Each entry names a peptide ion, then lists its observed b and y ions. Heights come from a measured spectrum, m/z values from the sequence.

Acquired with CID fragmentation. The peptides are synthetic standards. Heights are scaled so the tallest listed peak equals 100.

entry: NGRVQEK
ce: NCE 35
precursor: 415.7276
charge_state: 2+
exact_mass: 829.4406
147.113[21] "y1"
172.072[2] "b2"
276.155[14] "y2"
278.154[2] "b5++"
328.173[17] "b3"
330.195[3] "y5++"
342.675[5] "b6++"
358.706[23] "y6++"
404.214[5] "y3"
427.241[12] "b4"
503.282[14] "y4"
555.300[64] "b5"
659.383[2] "y5"
684.342[100] "b6"
716.405[5] "y6"
//

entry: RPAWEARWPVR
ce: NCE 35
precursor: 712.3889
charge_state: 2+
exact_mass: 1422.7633
254.161[2] "b2"
371.240[1] "y3"
511.278[1] "b4"
557.319[4] "y4"
625.333[16] "b10++"
634.338[100] "y10++"
640.320[8] "b5"
784.458[6] "y6"
867.458[3] "b7"
1170.617[3] "y9"
1249.659[3] "b10"
1267.669[4] "y10"
//

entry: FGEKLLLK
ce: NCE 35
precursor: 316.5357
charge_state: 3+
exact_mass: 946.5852
130.602[4] "y2++"
147.113[6] "y1"
187.144[3] "y3++"
205.097[5] "b2"
243.686[7] "y4++"
260.197[13] "y2"
288.163[4] "b5++"
307.734[7] "y5++"
334.140[2] "b3"
344.705[3] "b6++"
372.255[8] "y6++"
373.281[14] "y3"
400.766[100] "y7++"
401.247[45] "b7++"
462.235[3] "b4"
486.365[3] "y4"
575.319[3] "b5"
614.460[1] "y5"
//

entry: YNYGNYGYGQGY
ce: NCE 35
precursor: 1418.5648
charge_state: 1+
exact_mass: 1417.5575
424.183[1] "y4"
441.177[1] "b3"
498.198[4] "b4"
587.246[8] "y5"
612.241[4] "b5"
644.267[22] "y6"
775.305[17] "b6"
807.331[40] "y7"
832.326[6] "b7"
921.374[10] "y8"
978.395[100] "y9"
995.389[28] "b8"
1052.411[10] "b9"
1141.458[67] "y10"
1180.469[57] "b10"
1237.491[27] "b11"
1255.501[5] "y11"
//

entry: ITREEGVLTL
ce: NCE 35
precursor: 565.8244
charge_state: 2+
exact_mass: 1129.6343
215.139[21] "b2"
233.150[41] "y2"
346.234[27] "y3"
371.240[3] "b3"
393.211[1] "b7++"
445.302[1] "y4"
449.753[12] "b8++"
500.283[100] "b4"
502.324[6] "y5"
509.282[4] "y9++"
629.325[8] "b5"
631.366[1] "y6"
686.347[3] "b6"
760.409[1] "y7"
785.415[74] "b7"
898.499[87] "b8"
916.510[3] "y8"
999.547[6] "b9"
1017.557[1] "y9"
//

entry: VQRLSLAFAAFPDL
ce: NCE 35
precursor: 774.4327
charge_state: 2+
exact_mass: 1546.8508
247.129[2] "y2"
344.182[54] "y3"
384.235[2] "b3"
458.274[1] "b8++"
491.250[31] "y4"
493.793[2] "b9++"
497.319[2] "b4"
529.311[7] "b10++"
562.287[5] "y5"
584.352[3] "b5"
602.846[10] "b11++"
633.324[12] "y6"
651.372[8] "b12++"
660.869[4] "y12++"
697.436[8] "b6"
708.885[46] "b13++"
724.898[3] "y13++"
768.473[4] "b7"
780.393[2] "y7"
851.430[4] "y8"
915.541[20] "b8"
964.514[1] "y9"
986.578[17] "b9"
1051.546[2] "y10"
1057.615[46] "b10"
1164.630[18] "y11"
1204.684[100] "b11"
1320.731[4] "y12"
//